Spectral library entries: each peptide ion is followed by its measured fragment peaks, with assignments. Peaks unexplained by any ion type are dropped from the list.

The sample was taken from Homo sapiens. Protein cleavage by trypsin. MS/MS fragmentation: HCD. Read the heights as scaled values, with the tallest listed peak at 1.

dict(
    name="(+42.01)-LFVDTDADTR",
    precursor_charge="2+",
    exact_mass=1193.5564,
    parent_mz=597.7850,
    mzs=[120.081,128.107,156.101,158.092,175.118,187.107,215.102,217.081,219.148,247.143,276.166,303.169,362.170,391.191,402.238,437.699,462.229,577.256,660.294,678.302,775.318,793.329,874.384,892.397,1039.468],
    intensities=[1.000,0.045,0.025,0.016,0.054,0.015,0.018,0.021,0.261,0.066,0.527,0.325,0.071,0.030,0.027,0.014,0.148,0.094,0.018,0.304,0.095,0.801,0.042,0.310,0.061],
    ion=["imm(F)","a1","b1","y1-NH3","y1","VD-CO internal","VD internal","DT internal","FV-CO internal","FV internal","y2","b2","FVD internal","y3","b3","y8-H2O²⁺","y4","y5","y6-H2O","y6","y7-H2O","y7","y8-H2O","y8","y9"]
)
How sure: 0.99

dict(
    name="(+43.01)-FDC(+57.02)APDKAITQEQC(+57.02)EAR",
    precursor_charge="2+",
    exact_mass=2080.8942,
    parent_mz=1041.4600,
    mzs=[163.087,175.119,191.082,213.087,246.157,306.109,341.183,412.221,466.142,525.306,535.234,663.290,667.334,773.368,792.332,808.895,888.903,920.396,946.424,1021.440,1032.943,1134.526,1205.563,1333.666,1448.680,1545.734,1616.782],
    intensities=[0.092,0.175,0.238,0.100,0.210,0.199,0.613,0.278,0.103,0.129,0.100,0.224,0.124,0.402,0.234,0.132,0.251,0.212,0.091,1.000,0.170,0.581,0.744,0.205,0.127,0.855,0.130],
    ion=["a1","y1","b1","PD internal","y2","b2","PDK internal","APDK internal","b3","PDKAI internal","y4","y5","y11²⁺","y13²⁺","y6","y14²⁺","y15²⁺","y7","y16²⁺","y8","prec-NH3²⁺","y9","y10","y11","y12","y13","y14"]
)
How sure: 0.90

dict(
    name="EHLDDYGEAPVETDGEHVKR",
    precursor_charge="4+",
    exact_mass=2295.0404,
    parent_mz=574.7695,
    mzs=[169.134,175.120,187.072,197.129,249.100,251.152,267.110,303.215,326.172,363.206,402.283,420.721,422.888,471.247,526.761,535.767,539.343,542.249,585.299,592.239,610.245,633.827,669.349,725.409,773.313,812.323,830.334,840.434,959.377,1030.413,1070.521,1169.595],
    intensities=[0.474,0.214,0.190,0.263,0.153,0.105,0.168,0.126,0.112,0.200,0.113,0.104,0.710,0.246,0.288,0.448,0.207,0.094,0.351,0.248,0.187,1.000,0.186,0.355,0.233,0.059,0.357,0.197,0.527,0.217,0.316,0.123],
    ion=["PV-CO internal","y1","GE internal","PV internal","b2-H2O","HL internal","b2","y2","PVE internal","y6²⁺","y3","y7²⁺","y11³⁺","y8²⁺","y9-H2O²⁺","y9²⁺","y4","PVETD internal","y10²⁺","b5-H2O","b5","y11²⁺","y12²⁺","y6","b6","b7-H2O","b7","y7","b8","b9","y9","y10"]
)
How sure: 0.99